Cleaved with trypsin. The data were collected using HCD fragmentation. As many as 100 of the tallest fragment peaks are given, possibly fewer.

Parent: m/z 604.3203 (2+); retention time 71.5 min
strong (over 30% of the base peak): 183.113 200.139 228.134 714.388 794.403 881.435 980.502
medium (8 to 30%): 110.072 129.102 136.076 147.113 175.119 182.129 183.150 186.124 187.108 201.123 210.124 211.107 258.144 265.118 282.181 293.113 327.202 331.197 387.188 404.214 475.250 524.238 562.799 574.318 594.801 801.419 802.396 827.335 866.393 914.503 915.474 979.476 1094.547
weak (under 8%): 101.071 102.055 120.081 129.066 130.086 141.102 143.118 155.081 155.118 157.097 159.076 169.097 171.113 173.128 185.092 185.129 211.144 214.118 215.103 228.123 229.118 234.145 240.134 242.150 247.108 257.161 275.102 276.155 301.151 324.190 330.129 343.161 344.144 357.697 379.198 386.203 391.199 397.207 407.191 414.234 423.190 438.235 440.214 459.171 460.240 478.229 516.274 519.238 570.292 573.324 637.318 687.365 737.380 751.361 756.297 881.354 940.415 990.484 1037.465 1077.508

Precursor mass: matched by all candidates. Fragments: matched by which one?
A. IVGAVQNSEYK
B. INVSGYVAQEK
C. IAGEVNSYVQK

B, that is, INVSGYVAQEK. Matches among the b and y ions: 2 for A, 13 for B and 4 for C.

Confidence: 99%
Peak assignments:
- 228.134: b2
- 881.435: y8
- 980.502: y9
- 200.139: a2
- 794.403: y7
- 129.102: y1-H2O
- 211.107: b2-NH3
- 475.250: y4
- 147.113: y1
- 1094.547: y10
- 186.124: int. NV-CO
- 136.076: imm. Y
- 258.144: y2-H2O
- 327.202: b3
- 574.318: y5
- 387.188: y3-NH3
- 210.124: b2-H2O
- 404.214: y3
- 187.108: int. VS
- 101.071: imm. Q
- 169.097: int. VS-H2O
- 397.207: b4-NH3
- 386.203: y3-H2O
- 214.118: int. NV
- 276.155: y2
- 130.086: y1-NH3
- 737.380: y6
- 143.118: int. VA-CO
- 102.055: imm. E
- 407.191: int. VSGY
- 301.151: int. NVS
- 171.113: int. VA
- 391.199: int. GYVA
- 414.234: b4